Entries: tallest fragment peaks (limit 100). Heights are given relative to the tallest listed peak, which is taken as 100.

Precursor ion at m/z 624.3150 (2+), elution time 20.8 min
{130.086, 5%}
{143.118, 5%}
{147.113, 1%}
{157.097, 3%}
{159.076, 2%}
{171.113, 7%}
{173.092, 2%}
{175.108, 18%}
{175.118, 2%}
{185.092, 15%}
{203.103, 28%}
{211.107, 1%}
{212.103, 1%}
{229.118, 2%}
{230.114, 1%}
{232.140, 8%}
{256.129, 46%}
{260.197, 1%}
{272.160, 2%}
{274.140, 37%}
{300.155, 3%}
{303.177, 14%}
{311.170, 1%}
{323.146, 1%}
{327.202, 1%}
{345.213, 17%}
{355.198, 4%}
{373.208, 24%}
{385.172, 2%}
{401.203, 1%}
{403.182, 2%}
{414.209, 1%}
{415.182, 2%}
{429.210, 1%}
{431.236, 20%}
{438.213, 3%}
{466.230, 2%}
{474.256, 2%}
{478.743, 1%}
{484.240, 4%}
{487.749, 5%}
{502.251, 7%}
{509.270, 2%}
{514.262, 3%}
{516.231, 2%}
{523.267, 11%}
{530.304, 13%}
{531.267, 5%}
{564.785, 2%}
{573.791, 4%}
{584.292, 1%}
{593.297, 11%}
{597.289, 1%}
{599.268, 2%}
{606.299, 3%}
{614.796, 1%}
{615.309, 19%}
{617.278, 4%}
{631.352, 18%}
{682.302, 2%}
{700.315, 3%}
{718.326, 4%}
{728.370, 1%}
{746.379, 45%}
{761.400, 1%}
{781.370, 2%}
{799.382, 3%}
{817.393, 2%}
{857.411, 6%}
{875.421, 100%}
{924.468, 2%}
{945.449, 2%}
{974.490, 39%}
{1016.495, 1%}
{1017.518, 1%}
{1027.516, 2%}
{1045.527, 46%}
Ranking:
1. TTAVEDTVQAGR (prob. 99%)
Elemental formula: C50H86N16O21
Calculated monoisotopic mass: 1246.6153 Da
Mass error: +0.1 ppm
Measured neutral mass: 1246.615 Da
Order taken from the database: none
Peak labels:
143.118	AV-CO internal
171.113	AV internal
173.092	TA internal
175.108	a2
175.118	y1
185.092	b2-H2O
203.103	b2
211.107	VE-H2O internal
229.118	VE internal
232.140	y2
256.129	b3-H2O
272.160	TAV internal
274.140	b3
300.155	AVE internal
303.177	y3
345.213	a4
355.198	b4-H2O
373.208	b4
401.203	TAVE internal
414.209	y4-NH3
415.182	AVED internal
429.210	y8-H2O++
431.236	y4
438.213	y8++
474.256	a5
478.743	y9-H2O++
484.240	b5-H2O
487.749	y9++
502.251	b5
514.262	y10-H2O++
523.267	y10++
530.304	y5
564.785	y11-H2O++
573.791	y11++
599.268	b6-H2O
615.309	precursor-H2O++
617.278	b6
631.352	y6
700.315	b7-H2O
718.326	b7
728.370	y7-H2O
746.379	y7
799.382	b8-H2O
817.393	b8
857.411	y8-H2O
875.421	y8
945.449	b9
974.490	y9
1016.495	b10
1027.516	y10-H2O
1045.527	y10

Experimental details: Sample conditions: run type: standard. Acquired with HCD fragmentation. Sample: chemically synthesised peptides.